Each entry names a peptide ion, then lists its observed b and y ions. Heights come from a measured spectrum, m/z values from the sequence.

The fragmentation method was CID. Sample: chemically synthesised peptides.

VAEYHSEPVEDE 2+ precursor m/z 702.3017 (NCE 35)
263.087 23 y_2
344.158 1 b_6++
392.130 12 y_3
457.206 1 b_8++
491.198 1 y_4
506.740 5 b_9++
571.262 18 b_10++
588.251 86 y_5
600.278 6 b_5
617.249 6 y_10++
628.775 71 b_11++
652.768 4 y_11++
687.310 6 b_6
717.294 3 y_6
804.326 3 y_7
816.352 100 b_7
913.405 5 b_8
941.385 4 y_8
1012.473 71 b_9
1104.448 5 y_9
1141.516 71 b_10
1233.491 6 y_10
1256.543 9 b_11
1304.528 1 y_11

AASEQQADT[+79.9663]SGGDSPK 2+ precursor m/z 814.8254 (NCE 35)
244.166 11 y_2
331.198 37 y_3
359.156 8 b_4
446.225 9 y_4
487.215 20 b_5
503.246 19 y_5
507.692 3 y_10++
560.267 42 y_6
571.722 7 y_11++
615.273 32 b_6
635.751 21 y_12++
647.299 47 y_7
686.310 44 b_7
700.272 11 y_13++
743.788 67 y_14++
779.307 11 y_15++
801.337 22 b_8
828.313 21 y_8
943.340 51 y_9
1014.378 100 y_10
1069.383 1 b_10
1126.405 20 b_11
1142.436 6 y_11
1183.426 2 b_12
1270.495 7 y_12
1298.453 29 b_13
1385.485 16 b_14

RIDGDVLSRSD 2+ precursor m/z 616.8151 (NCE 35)
221.077 2 y_2
270.192 7 b_2
279.138 1 b_5++
328.672 2 b_6++
338.685 1 y_6++
377.178 2 y_3
385.219 77 b_3
396.198 1 y_7++
428.730 3 b_8++
442.241 4 b_4
464.210 5 y_4
482.223 2 y_9++
506.780 47 b_9++
538.765 7 y_10++
550.296 37 b_10++
557.268 96 b_5
577.294 13 y_5
656.336 12 b_6
676.362 100 y_6
769.420 23 b_7
791.389 2 y_7
848.411 98 y_8
856.452 8 b_8
963.438 11 y_9
1076.522 7 y_10